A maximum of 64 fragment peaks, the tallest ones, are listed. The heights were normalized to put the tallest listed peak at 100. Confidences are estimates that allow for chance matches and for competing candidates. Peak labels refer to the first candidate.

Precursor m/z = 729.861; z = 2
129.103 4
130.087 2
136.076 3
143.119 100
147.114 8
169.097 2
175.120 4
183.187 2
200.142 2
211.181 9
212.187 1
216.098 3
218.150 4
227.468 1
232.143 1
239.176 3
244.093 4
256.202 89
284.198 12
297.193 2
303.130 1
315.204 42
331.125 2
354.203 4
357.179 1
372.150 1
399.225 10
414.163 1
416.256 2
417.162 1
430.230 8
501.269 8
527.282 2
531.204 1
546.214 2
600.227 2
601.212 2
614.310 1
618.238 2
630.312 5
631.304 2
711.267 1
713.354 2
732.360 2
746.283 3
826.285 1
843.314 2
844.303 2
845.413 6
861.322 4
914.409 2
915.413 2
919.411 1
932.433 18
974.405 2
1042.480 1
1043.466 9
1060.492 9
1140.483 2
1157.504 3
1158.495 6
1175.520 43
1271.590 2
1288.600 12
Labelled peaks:
* 129.103 = y1-H2O
* 130.087 = y1-NH3
* 143.119 = a1
* 147.114 = y1
* 169.097 = int(PA)
* 200.142 = y2-H2O
* 216.098 = int(QS)
* 218.150 = y2
* 244.093 = int(DQ)
* 256.202 = a2
* 284.198 = b2
* 297.193 = y3-H2O
* 303.130 = int(SNT)
* 315.204 = y3
* 331.125 = int(DQS)
* 357.179 = y7-H2O++
* 399.225 = b3
* 417.162 = int(TEAD)
* 430.230 = y4
* 501.269 = y5
* 527.282 = b4
* 614.310 = b5
* 630.312 = y6
* 713.354 = y7-H2O
* 915.413 = y9-NH3
* 932.433 = y9
* 1042.480 = y10-H2O
* 1043.466 = y10-NH3
* 1060.492 = y10
* 1157.504 = y11-H2O
* 1158.495 = y11-NH3
* 1175.520 = y11
* 1271.590 = y12-NH3
* 1288.600 = y12
Peptide call: (+57.02)-LLDQSNTEADPAK, leaning, 80%; else something else, doubtful, 20%
Neutral mass: 1457.707 Da

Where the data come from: Digestion: trypsin. Instrument: Q Exactive HF (fragmentation by HCD).